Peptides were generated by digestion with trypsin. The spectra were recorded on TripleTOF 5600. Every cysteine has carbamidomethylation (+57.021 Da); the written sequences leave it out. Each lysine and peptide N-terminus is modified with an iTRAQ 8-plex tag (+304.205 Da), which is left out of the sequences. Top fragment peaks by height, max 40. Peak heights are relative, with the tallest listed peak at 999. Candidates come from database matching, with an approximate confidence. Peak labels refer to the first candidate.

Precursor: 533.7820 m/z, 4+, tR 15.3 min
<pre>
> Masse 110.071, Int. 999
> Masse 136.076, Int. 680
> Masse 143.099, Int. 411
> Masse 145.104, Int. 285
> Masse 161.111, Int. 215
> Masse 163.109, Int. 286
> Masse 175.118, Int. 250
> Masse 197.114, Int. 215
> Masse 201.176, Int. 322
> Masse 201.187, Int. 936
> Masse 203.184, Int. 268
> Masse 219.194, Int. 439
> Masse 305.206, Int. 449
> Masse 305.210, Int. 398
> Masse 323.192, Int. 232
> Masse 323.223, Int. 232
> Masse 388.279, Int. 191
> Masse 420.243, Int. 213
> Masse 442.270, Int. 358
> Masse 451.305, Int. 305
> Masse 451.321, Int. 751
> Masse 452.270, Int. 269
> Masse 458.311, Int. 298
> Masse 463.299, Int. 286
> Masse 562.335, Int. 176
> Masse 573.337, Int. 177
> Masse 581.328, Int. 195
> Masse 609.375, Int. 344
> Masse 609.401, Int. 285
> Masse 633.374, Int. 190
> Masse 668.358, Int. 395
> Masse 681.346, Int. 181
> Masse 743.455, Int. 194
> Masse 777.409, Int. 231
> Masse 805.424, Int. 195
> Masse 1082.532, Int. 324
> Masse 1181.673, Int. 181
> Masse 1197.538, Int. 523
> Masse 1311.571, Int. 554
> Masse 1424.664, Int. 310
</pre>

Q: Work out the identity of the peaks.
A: 110.071 imm H, 136.076 imm Y, 305.206 y3++, 305.210 intact tag, 451.321 y1, 452.270 b1, 581.328 b2, 609.375 y3, 668.358 b3, 805.424 b4, 1082.532 b6, 1197.538 b7, 1311.571 b8, 1424.664 b9

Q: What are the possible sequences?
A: FESHYNDNLVGTK
How sure: 99%

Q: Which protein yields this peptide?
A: Peptidase S9 prolyl oligopeptidase catalytic domain-containing protein (Ahy_B01g052352, A0A445AP73), residues 562 to 574; the same sequence is also encoded elsewhere (other genes: 1).

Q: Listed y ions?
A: y1 and y3.